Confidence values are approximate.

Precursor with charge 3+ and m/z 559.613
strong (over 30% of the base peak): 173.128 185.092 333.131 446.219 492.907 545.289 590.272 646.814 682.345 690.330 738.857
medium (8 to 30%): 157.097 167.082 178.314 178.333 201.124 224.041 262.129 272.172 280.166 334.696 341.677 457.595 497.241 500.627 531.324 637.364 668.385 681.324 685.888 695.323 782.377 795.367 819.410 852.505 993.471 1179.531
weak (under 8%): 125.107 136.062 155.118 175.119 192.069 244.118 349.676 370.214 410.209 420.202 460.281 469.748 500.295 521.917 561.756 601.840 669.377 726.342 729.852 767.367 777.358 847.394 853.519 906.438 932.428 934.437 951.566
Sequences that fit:
1) LSPSLGESSHHVC(+71.04)PR 99%
Modified residues: propionamide on C13 | Elemental formula: C70H113N23O23S | Theoretical neutral mass: 1675.8100 Da | Bond coverage: 14 of 14 | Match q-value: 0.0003 | Precursor neutral mass: 1675.817 Da | Order not fixed by the main ion series: none
Marked peaks:
ion	m/z
y1	175.119
y2	272.172
y3	446.219
y4	545.289
y5	682.345
y5++	341.677
y6	819.410
y6++	410.209
y7	906.438
y8	993.471
y8++	497.241
y9++	561.756
y10	1179.531
y10++	590.272
y11++	646.814
y12++	690.330
y13++	738.857
y13+++	492.907
y14++	782.377
y14+++	521.917
b2	201.124
y12-H2O++	681.324
y13-H2O++	729.852
b3-H2O	280.166
a2	173.128
int(SP-CO)	157.097
int(SP-H2O)	167.082
int(SP)	185.092

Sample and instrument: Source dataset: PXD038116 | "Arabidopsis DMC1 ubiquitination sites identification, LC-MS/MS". Conditions of this sample: organism: Arabidopsis thaliana; material: recombinant DMC1 protein purified from Escherichia coli; treatment: in vitro ubiquitination assay. Digest: trypsin. For these measurements the instrument was Orbitrap Fusion Lumos.